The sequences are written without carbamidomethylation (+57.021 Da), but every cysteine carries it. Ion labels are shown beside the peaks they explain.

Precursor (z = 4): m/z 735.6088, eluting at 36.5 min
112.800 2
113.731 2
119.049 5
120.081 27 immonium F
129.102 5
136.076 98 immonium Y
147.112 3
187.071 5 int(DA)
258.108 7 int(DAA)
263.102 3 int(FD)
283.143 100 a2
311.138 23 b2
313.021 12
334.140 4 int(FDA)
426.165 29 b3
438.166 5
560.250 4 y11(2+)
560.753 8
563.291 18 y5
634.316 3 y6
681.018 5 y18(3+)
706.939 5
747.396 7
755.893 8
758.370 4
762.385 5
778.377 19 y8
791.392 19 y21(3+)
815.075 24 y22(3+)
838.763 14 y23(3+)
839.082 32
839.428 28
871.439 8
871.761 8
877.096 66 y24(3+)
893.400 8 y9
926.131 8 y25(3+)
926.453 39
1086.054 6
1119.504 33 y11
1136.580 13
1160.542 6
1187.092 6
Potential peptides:
1. YFDAATTEYVQKKKFPEDGSAPYGAR 90%
Modifications: none | Formula: C134H195N33O42 | Mass error: -2.6 ppm | Bond coverage: 11 of 25 | Protein match: Fructose-1,6-bisphosphatase isozyme 2 (FBP2, O00757) | Residues: 219-244 | Observed mass: 2938.406 Da | Residues whose order the peaks leave open: T6-E8, Y9-F15, P16-E17, G19-S20, P22-R26

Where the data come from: Taxon: Homo sapiens. Proteins were digested with trypsin. The method of fragmentation was HCD.